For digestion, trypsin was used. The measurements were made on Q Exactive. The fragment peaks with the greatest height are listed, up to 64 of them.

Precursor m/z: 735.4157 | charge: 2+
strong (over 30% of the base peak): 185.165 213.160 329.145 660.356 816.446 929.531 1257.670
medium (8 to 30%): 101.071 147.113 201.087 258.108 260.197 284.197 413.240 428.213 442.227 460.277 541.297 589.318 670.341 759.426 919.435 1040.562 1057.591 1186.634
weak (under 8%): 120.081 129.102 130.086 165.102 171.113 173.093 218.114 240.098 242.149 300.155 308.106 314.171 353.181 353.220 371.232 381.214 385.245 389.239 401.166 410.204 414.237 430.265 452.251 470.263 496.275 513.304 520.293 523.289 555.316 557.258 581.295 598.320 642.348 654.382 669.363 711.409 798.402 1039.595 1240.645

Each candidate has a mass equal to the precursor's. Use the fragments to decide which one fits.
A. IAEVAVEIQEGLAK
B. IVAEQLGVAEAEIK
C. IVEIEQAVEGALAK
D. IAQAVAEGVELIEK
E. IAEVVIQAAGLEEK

IVAEQLGVAEAEIK, candidate B.

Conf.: near certain
Labelled peaks:
147.113: y1
260.197: y2
389.239: y3
460.277: y4
589.318: y5
660.356: y6
759.426: y7
816.446: y8
929.531: y9
1057.591: y10
1186.634: y11
1257.670: y12
213.160: b2
284.197: b3
413.240: b4
541.297: b5
654.382: b6
711.409: b7
129.102: y1-H2O
130.086: y1-NH3
371.232: y3-H2O
642.348: y6-H2O
1040.562: y10-NH3
520.293: y10-H2O^2
1240.645: y12-NH3
523.289: b5-H2O
185.165: a2
385.245: a4
513.304: a5
171.113: internal VA
173.093: internal AE-CO
201.087: internal AE
240.098: internal EQ-H2O
242.149: internal QL
258.108: internal EQ
300.155: internal VAE
314.171: internal AEI
329.145: internal AEQ
401.166: internal AEAE
428.213: internal VAEQ
442.227: internal AEQL
101.071: imm. Q